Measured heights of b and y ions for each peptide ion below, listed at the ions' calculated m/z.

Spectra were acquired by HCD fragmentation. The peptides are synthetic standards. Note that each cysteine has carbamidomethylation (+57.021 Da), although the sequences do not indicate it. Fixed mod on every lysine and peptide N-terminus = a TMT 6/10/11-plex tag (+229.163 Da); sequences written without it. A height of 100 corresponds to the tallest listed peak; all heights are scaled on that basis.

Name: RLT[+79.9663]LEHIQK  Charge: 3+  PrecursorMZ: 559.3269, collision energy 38
193.639 4 b1++
250.181 2 b2++
252.671 2 y2++
309.213 5 y3++
340.688 4 b3++
376.276 48 y1
377.742 20 y4++
386.271 8 b1
397.230 1 b4++
442.264 2 y5++
461.752 14 b5++
498.806 5 y6++
504.334 100 y2
530.281 10 b6++
586.823 3 b7++
617.418 46 y3
754.477 15 y4
883.520 5 y5
922.496 1 b5
996.604 3 y6

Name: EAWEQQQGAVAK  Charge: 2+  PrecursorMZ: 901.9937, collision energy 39
359.213 85 b1
376.276 100 y1
430.250 71 b2
447.313 56 y2
546.381 24 y3
616.329 35 b3
617.418 10 y4
674.440 34 y5
745.372 37 b4
802.498 14 y6
873.430 33 b5
930.557 8 y7
1001.489 14 b6
1058.616 5 y8
1129.548 8 b7
1186.569 8 b8
1187.658 6 y9
1257.606 9 b9
1356.675 4 b10
1373.737 2 y10
1427.712 2 b11
1444.775 2 y11

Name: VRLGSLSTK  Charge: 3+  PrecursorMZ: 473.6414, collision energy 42
243.174 22 b2++
328.226 5 b4++
329.239 18 b1
371.742 11 b5++
376.276 85 y1
428.284 5 b6++
471.800 10 b7++
477.323 56 y2
485.340 5 b2
522.324 8 b8++
545.843 4 y8++
564.355 100 y3
655.445 3 b4
677.440 11 y4
742.477 8 b5
764.472 7 y5
821.493 13 y6
855.561 3 b6
934.577 7 y7
942.593 6 b7
1043.641 4 b8